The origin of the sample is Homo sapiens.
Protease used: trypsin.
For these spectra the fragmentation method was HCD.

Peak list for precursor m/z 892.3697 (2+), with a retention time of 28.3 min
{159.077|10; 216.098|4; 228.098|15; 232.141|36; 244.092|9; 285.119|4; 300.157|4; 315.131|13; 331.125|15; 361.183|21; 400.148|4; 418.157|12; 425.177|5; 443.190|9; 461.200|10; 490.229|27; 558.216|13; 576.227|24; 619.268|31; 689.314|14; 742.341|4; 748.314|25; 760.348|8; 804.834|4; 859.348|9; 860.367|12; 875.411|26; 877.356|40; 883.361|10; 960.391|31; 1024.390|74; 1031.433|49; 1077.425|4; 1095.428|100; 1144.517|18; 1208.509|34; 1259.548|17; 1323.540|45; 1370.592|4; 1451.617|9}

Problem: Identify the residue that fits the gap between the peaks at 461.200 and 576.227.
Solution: Spacing 115.027 -> aspartate (D), residue mass 115.027.

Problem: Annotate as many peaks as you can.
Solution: 232.141 -> y2 +GR | 361.183 -> y3 +E | 490.229 -> y4 +E | 619.268 -> y5 +E | 748.314 -> y6 +E | 877.356 -> y7 +E | 1024.390 -> y8 +M(+15.99) | 1095.428 -> y9 +A | 1208.509 -> y10 +L | 1323.540 -> y11 +D | 159.077 -> b2 +AS | 461.200 -> b5 +SSQ | 576.227 -> b6 +D | 689.314 -> b7 +L | 760.348 -> b8 +A | 859.348 -> y7-H2O | 960.391 -> y8-CH4SO | 1031.433 -> y9-CH4SO | 1077.425 -> y9-H2O | 1144.517 -> y10-CH4SO | 1259.548 -> y11-CH4SO | 228.098 -> b3-H2O | 315.131 -> b4-H2O | 443.190 -> b5-H2O | 558.216 -> b6-H2O | 742.341 -> b8-H2O | 860.367 -> p-CH4SO^2 | 883.361 -> p-H2O^2 | 216.098 -> int. SQ | 244.092 -> int. QD | 300.157 -> int. DLA | 331.125 -> int. SQD | 418.157 -> int. SSQD

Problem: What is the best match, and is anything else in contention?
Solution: ASSSQDLAM(+15.99)EEEEEGR
Posterior probability: 99%

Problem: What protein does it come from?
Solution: Period circadian protein homolog 1 (PER1, O15534), residues 1260 to 1275.

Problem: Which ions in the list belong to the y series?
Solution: y2, y3, y4, y5, y6, y7, y8, y9, y10 and y11.

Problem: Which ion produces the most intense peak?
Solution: The m/z 1095.428 peak is y9, meaning the last 9 residues (AMEEEEEGR), charge 1+.